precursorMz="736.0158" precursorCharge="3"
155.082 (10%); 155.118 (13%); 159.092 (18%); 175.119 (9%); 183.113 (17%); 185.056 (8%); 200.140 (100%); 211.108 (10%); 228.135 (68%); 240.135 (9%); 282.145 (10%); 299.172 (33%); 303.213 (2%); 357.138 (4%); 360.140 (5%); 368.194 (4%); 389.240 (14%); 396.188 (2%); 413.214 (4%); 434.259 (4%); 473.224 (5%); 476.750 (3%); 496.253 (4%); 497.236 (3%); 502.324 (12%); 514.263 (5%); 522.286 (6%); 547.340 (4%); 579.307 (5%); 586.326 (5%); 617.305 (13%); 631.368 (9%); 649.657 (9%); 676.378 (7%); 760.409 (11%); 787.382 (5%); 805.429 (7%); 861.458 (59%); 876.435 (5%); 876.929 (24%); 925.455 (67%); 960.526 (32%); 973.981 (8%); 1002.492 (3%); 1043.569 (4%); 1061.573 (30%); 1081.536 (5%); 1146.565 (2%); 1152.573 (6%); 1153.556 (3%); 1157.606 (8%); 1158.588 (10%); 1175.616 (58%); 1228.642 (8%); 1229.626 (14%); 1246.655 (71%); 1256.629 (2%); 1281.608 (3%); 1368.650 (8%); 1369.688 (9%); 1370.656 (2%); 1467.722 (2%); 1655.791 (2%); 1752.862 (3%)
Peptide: DSGPPPSTVSEAEFEEIMKR
Posterior probability: 99%
Modified residues: none
Calculated monoisotopic mass: 2205.0260 Da
Mass error: -0.2 ppm
Intensity explained: 21%
From protein: Cleavage and polyadenylation specificity factor subunit 7 (Cpsf7, Q8BTV2)
Protein positions: 324-343
Order taken from the database: D1-S2, S7-T8
Peaks accounted for: y1 (175.119), y2 (303.213), y3 (434.259), y4 (547.340), y5 (676.378), y6 (805.429), y7²⁺ (476.750), y8 (1081.536), y9 (1152.573), y10 (1281.608), y11 (1368.650), y12 (1467.722), y14 (1655.791), y15 (1752.862), y15²⁺ (876.929), y16²⁺ (925.455), y17²⁺ (973.981), y17³⁺ (649.657), y18²⁺ (1002.492), b4 (357.138), b2-H2O (185.056)

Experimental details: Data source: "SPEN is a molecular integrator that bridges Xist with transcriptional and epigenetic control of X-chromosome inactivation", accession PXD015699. Sample from Mus musculus. Sample conditions: material: nuclear extract; extract: GFP-trap immunoprecipitate. Peptides were produced with trypsin as the protease. The instrument in this experiment was Q Exactive HF-X; ions were fragmented by HCD.